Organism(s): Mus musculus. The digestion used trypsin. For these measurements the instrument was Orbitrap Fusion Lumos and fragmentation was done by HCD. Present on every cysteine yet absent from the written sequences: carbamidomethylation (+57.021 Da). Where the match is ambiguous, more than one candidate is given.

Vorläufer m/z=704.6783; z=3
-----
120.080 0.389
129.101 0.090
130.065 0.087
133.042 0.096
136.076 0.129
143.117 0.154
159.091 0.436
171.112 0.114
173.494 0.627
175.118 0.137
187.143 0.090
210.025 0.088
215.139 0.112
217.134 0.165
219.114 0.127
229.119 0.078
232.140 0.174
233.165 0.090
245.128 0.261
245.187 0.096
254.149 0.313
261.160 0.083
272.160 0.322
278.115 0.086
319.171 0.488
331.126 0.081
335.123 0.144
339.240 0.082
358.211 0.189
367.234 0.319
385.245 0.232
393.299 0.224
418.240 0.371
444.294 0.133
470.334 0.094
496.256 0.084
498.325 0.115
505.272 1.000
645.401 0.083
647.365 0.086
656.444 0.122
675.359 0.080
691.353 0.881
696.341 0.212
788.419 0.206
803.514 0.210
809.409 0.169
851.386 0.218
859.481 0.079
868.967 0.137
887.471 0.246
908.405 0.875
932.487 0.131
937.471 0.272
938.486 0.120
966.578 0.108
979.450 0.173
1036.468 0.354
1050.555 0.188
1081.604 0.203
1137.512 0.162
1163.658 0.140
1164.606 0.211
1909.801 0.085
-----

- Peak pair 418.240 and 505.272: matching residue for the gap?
  The separation is 87.032, consistent with serine (S) at residue mass 87.032.

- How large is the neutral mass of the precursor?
  2111.013 Da. Working: subtract the proton mass 1.00728 from the m/z, then multiply by 3.

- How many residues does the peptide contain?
  21 residues.

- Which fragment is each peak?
  y1 (175.118), y2 (232.140), y3 (319.171), y4 (418.240), y5 (505.272), y6 (691.353), y7 (851.386), y8 (908.405), y9 (979.450), y10 (1036.468), y11 (1137.512), b2 (171.112), b3 (272.160), b4 (385.245), b5 (498.325), b6 (645.401), b3-H2O (254.149), b4-H2O (367.234), a2 (143.117), a5 (470.334), int. LT-CO (187.143), int. LT (215.139), int. FA (219.114), int. LF-CO (233.165), int. LF (261.160), int. ASGD (331.126), imm F (120.080), imm C(cam) (133.042), imm W (159.091)

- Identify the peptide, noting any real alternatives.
  GLTLLFASGDTGAGCWSVSGR
Chance of being right: 0.99
Other candidates: none in contention

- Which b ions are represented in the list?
  b2, b3, b4, b5 and b6.